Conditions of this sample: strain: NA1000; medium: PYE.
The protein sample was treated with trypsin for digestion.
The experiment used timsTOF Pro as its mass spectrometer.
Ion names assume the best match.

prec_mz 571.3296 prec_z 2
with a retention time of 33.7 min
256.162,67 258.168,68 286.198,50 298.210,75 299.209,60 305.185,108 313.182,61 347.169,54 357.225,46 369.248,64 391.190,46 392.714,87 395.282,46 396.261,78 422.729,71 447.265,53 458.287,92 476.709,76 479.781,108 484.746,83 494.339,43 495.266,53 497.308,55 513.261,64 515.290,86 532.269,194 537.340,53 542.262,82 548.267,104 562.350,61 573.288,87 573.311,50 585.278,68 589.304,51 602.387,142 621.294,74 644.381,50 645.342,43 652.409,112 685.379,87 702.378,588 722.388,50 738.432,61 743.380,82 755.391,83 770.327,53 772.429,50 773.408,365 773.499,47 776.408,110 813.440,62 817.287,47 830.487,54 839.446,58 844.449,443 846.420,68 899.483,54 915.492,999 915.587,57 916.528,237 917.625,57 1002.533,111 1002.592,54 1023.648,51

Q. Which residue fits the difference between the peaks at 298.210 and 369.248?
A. Observed 71.038, residue mass 71.037, matched to alanine (A).

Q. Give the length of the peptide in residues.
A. It contains 11 residues.

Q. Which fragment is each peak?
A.
* 532.269 = y4
* 702.378 = y6
* 773.408 = y7
* 844.449 = y8
* 422.729 = y8^2
* 915.492 = y9
* 298.210 = b3
* 369.248 = b4
* 497.308 = b6
* 755.391 = y7-18

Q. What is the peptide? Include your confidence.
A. {"LIAAAGIEIDR": "99%"}